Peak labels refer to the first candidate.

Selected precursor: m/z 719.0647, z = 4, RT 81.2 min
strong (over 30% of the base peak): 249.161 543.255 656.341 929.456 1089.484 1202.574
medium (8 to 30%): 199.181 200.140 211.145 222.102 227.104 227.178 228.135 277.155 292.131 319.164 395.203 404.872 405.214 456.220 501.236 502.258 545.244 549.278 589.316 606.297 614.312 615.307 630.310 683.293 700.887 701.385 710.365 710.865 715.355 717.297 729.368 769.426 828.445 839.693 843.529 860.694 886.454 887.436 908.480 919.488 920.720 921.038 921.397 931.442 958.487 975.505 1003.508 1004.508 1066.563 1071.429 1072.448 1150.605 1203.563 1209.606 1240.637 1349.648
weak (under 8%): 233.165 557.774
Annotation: int IL-CO (199.181), int IL (227.178), a2+ (249.161), b2+ (277.155), int YQ (292.131), y3+ (319.164), int LSHG (395.203), b3+ (405.214), y4+ (456.220), y5+ (543.255), y9++ (545.244), y6+ (656.341), y7+ (769.426), y22+++ (920.720), y8+ (929.456), y9-NH3+ (1072.448), y9+ (1089.484), y10+ (1202.574), y11+ (1349.648)
Best hit: IYQLMDHSNM(ox)DC(cam)FIC(cam)C(cam)ILSHGDK (confidence 50%); alternatively IYQLM(ox)DHSNMDC(cam)FIC(cam)C(cam)ILSHGDK (confidence 45%)
Localization is not certain.
Observed mass: 2872.230 Da

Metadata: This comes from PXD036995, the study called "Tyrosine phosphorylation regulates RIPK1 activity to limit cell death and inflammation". Derived from Homo sapiens. The study asks how tyrosine phosphorylation of RIPK1 regulates TNF-induced cell death and inflammation. For the proteomics part, Flag-tagged human RIPK1 was overexpressed in HEK293T cells and immunoprecipitated to identify associated proteins, including candidate kinases, by LC-MS/MS of excised gel bands. Conditions of this sample: strain: HEK293T; material: cells; genotype: overexpression of Flag-tagged human RIPK1; treatment: anti-Flag pull-down of Flag-RIPK1; extract: anti-Flag immunoprecipitate, in-gel tryptic digest. The proteins had been digested by trypsin. The instrument in this experiment was Orbitrap Fusion; ions were fragmented by HCD.